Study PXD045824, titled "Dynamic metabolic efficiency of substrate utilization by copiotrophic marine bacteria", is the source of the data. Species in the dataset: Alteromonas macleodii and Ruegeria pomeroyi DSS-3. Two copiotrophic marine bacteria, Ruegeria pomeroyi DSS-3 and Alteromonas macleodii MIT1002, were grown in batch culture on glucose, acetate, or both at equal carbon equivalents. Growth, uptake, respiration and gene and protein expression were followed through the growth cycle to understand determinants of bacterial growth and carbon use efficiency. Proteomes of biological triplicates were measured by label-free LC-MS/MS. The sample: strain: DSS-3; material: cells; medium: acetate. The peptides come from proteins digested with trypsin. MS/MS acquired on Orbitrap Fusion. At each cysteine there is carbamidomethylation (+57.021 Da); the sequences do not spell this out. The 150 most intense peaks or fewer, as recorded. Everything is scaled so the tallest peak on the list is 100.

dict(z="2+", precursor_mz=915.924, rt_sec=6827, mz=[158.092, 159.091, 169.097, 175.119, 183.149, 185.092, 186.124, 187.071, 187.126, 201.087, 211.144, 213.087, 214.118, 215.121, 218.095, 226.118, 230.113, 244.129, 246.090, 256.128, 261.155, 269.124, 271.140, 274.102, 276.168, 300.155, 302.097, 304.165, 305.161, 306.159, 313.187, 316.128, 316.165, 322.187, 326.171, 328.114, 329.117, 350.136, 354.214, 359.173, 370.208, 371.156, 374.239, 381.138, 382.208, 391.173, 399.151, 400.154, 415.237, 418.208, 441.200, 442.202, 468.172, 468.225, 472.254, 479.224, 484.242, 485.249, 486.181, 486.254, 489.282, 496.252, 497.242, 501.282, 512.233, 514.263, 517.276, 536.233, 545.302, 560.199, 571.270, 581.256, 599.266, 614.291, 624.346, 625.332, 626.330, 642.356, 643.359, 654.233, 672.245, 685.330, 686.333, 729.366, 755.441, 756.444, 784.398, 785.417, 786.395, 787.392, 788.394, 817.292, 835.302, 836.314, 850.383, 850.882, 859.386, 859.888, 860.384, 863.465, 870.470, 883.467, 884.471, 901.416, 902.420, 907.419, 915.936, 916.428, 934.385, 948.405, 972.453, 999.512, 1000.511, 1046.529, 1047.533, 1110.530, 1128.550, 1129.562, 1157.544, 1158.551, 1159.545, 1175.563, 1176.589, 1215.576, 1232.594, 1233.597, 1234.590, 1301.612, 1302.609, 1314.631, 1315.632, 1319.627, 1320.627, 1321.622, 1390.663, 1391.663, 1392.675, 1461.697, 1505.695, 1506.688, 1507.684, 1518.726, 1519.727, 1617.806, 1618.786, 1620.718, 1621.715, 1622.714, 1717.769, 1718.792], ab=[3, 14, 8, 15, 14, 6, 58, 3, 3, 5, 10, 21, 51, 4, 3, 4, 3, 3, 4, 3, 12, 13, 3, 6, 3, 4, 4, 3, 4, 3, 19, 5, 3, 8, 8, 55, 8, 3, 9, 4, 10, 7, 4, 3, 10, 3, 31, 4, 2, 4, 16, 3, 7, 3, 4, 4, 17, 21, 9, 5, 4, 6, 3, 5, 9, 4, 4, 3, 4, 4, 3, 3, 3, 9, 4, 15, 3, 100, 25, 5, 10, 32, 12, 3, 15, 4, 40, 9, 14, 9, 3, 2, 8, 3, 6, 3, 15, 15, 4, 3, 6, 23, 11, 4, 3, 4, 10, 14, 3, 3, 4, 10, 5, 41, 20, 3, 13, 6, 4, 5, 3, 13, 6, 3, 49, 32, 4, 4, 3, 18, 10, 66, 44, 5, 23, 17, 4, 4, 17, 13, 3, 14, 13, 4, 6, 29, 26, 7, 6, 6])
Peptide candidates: {"LPDDASGEYVVAEYFR": "strong, 90%"}
Modifications: none | Formula: C83H119N19O28 | Matched intensity: 55% | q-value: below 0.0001
Identified fragments:
* 158.092 = y1-NH3
* 175.119 = y1
* 183.149 = a2
* 185.092 = int. PD-CO
* 187.071 = int. DA
* 201.087 = int. AE
* 211.144 = b2
* 213.087 = int. PD
* 274.102 = int. DAS
* 300.155 = int. VAE
* 302.097 = int. DDA
* 305.161 = y2-NH3
* 322.187 = y2
* 326.171 = b3
* 328.114 = int. PDD
* 329.117 = int. PDD iso1
* 350.136 = int. GEY
* 399.151 = int. PDDA
* 400.154 = int. PDDA iso1
* 441.200 = b4
* 442.202 = b4 iso1
* 468.225 = y3-NH3
* 484.242 = a5
* 485.249 = y3
* 486.181 = int. PDDAS
* 486.254 = y3 iso1
* 512.233 = b5
* 571.270 = a6
* 581.256 = b6-H2O
* 599.266 = b6
* 614.291 = y4
* 685.330 = y5
* 686.333 = y5 iso1
* 784.398 = y6
* 850.383 = y15-H2O²⁺
* 850.882 = y15-H2O²⁺ iso1
* 859.386 = y15²⁺
* 859.888 = y15²⁺ iso1
* 860.384 = y15²⁺ iso2
* 883.467 = y7
* 884.471 = y7 iso1
* 907.419 = precursor-NH3²⁺
* 1046.529 = y8
* 1047.533 = y8 iso1
* 1158.551 = y9-NH3
* 1159.545 = y9-NH3 iso1
* 1175.563 = y9
* 1215.576 = y10-NH3
* 1232.594 = y10
* 1233.597 = y10 iso1
* 1234.590 = y10 iso2
* 1301.612 = y11-H2O
* 1302.609 = y11-H2O iso1
* 1319.627 = y11
* 1320.627 = y11 iso1
* 1321.622 = y11 iso2
* 1390.663 = y12
* 1391.663 = y12 iso1
* 1392.675 = y12 iso2
* 1505.695 = y13
* 1506.688 = y13 iso1
* 1507.684 = y13 iso2
* 1620.718 = y14
* 1621.715 = y14 iso1
* 1622.714 = y14 iso2
* 1717.769 = y15